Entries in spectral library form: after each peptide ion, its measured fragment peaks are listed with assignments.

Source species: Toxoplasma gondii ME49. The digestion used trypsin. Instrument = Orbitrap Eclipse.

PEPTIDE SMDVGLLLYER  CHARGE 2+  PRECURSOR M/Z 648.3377
<pre>
110.071	5.17
120.080	13.84
129.102	6.22
136.075	12.56 = Imm-Y
143.081	25.81
159.091	5.18
175.119	16.78 = y1
183.149	19.52
187.107	9.90
191.084	31.25 = a2
199.107	4.77
199.180	10.49 = internal LL-CO
211.144	14.07
219.080	19.09 = b2
227.102	16.27
227.175	6.41 = internal LL
247.075	5.65 = internal MD
310.214	4.17
334.107	45.65 = b3
340.187	11.83
347.171	4.03
439.256	6.85
450.199	4.29 = y3-NH3
467.226	13.45 = y3
526.761	7.96
580.309	21.30 = y4
668.384	9.70
693.393	39.33 = y5
752.886	4.86
806.476	16.00 = y6
836.484	9.28
840.430	8.87
863.498	100.00 = y7
940.578	8.03
949.570	4.17
962.567	32.25 = y8
1052.510	29.37
1069.620	4.26
1077.593	64.84 = y9
1165.601	4.05
</pre>
Match confidence: 0.99

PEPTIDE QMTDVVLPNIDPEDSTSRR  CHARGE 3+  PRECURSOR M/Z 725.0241
<pre>
136.075	8.87
167.082	18.77
175.119	11.71 = y1
184.108	15.70 = internal PN-CO
187.108	7.06
212.103	9.70 = internal PN
214.101	10.52
217.081	11.25 = internal TD
232.112	12.52 = a2
303.670	8.40 = y5^2
316.151	8.31 = internal TDV
440.216	21.44 = internal PNID
441.142	10.22
458.170	8.34 = b4-H2O
459.155	26.98 = b4-NH3
474.233	100.00 = y8^2
530.230	10.42
557.234	7.05
558.226	17.99 = b5-NH3
606.333	12.12 = y5
619.321	14.17
685.324	7.59 = y12-NH3^2
693.836	61.72 = y12^2
713.346	11.01
719.023	29.44 = precursor-H2O^3
719.358	43.58 = precursor-H2O^3 iso1
750.379	29.61 = y13^2
750.881	32.89 = y13^2 iso1
799.915	32.50 = y14^2
800.414	42.63 = y14^2 iso1
849.446	27.47 = y15^2
906.959	14.43 = y16^2
907.466	21.79 = y16^2 iso1
909.469	7.67
929.439	10.64 = y8-H2O
930.436	10.85 = y8-NH3
947.457	35.57 = y8
957.487	32.91 = y17^2
957.986	51.42 = y17^2 iso1
1023.010	7.44 = y18^2
</pre>
Match confidence: 0.99

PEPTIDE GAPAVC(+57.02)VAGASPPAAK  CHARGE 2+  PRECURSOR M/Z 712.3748
<pre>
141.102	10.15 = internal AP-CO
147.113	10.74 = y1
169.097	41.72 = internal AP
175.119	13.98
226.119	15.94 = b3
257.056	8.89
266.150	10.22 = internal PPA
268.166	33.22 = internal PAV
274.083	8.73
297.157	32.49 = b4
312.157	13.43
337.189	17.63 = internal PPAA
355.199	9.15
368.232	12.85 = y4-H2O
386.241	9.96 = y4
392.215	12.71
396.227	10.11 = b5
425.242	9.92
428.200	21.21 = internal PAVC(+57.02)
465.286	7.97
483.296	100.00 = y5
514.374	33.80
527.264	13.31 = internal PAVC(+57.02)V
552.290	7.88
570.327	22.81 = y6
592.326	9.49
629.406	8.45
648.348	38.07 = y14^2
673.883	10.11
694.342	8.41
694.837	8.54
698.388	51.95 = y8
769.427	77.40 = y9
807.466	8.65
823.942	7.81
868.495	44.37 = y10
965.543	18.72
1028.527	92.18 = y11
1127.599	28.94 = y12
1150.623	14.36
</pre>
Match confidence: 0.99